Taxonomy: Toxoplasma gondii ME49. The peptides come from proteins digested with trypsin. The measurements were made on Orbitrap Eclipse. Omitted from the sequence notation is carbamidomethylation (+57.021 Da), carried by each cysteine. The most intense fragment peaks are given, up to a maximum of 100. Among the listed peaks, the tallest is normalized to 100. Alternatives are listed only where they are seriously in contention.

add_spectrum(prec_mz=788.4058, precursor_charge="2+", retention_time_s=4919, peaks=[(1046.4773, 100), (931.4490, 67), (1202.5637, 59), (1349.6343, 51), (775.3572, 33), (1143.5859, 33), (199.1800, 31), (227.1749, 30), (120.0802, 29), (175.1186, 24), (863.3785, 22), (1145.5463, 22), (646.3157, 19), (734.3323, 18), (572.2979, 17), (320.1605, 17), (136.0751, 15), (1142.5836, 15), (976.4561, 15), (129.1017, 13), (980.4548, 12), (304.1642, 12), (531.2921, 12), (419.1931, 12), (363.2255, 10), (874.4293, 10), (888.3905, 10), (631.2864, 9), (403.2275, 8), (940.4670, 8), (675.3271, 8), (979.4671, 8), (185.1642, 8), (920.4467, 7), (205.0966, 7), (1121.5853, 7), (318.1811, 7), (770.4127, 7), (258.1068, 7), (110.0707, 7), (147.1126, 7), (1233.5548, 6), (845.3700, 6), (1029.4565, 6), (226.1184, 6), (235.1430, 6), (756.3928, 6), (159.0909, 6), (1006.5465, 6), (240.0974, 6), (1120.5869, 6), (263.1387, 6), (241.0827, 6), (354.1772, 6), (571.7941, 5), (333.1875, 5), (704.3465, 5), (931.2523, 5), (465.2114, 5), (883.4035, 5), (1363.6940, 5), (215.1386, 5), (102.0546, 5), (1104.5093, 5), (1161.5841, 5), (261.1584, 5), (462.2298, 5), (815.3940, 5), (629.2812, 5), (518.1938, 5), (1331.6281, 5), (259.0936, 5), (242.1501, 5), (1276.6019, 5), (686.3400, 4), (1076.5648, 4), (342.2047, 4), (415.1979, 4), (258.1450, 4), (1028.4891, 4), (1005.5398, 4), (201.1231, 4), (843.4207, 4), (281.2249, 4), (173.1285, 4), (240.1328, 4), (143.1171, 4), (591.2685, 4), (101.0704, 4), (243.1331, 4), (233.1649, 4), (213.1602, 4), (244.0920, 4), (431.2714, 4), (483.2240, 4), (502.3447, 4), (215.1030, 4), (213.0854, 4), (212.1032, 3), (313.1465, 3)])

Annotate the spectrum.
  175.1186 y1 +R
  304.1642 y2 +E
  403.2275 y3 +V
  646.3157 y5 +QD
  775.3572 y6 +E
  874.4293 y7 +V
  931.4490 y8 +G
  1046.4773 y9 +D
  1145.5463 y10 +V
  1202.5637 y11 +G
  1349.6343 y12 +F
  675.3271 y12²⁺
  227.1749 b2 +LL
  431.2714 b4 +FG
  629.2812 y5-NH3
  1029.4565 y9-NH3
  1331.6281 y12-H2O
  199.1800 a2
  205.0966 internal FG
  215.1030 internal VD
  233.1649 internal LF-CO
  240.0974 internal EQ-H2O
  244.0920 internal QD
  258.1068 internal EQ
  261.1584 internal LF
  318.1811 internal LFG
  419.1931 internal FGVD
  101.0704 imm(Q)
  102.0546 imm(E)
  120.0802 imm(F)

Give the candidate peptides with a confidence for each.
LLFGVDGVEQDVER
Probability correct: 99%
Next best: none

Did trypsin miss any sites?
The peptide contains none.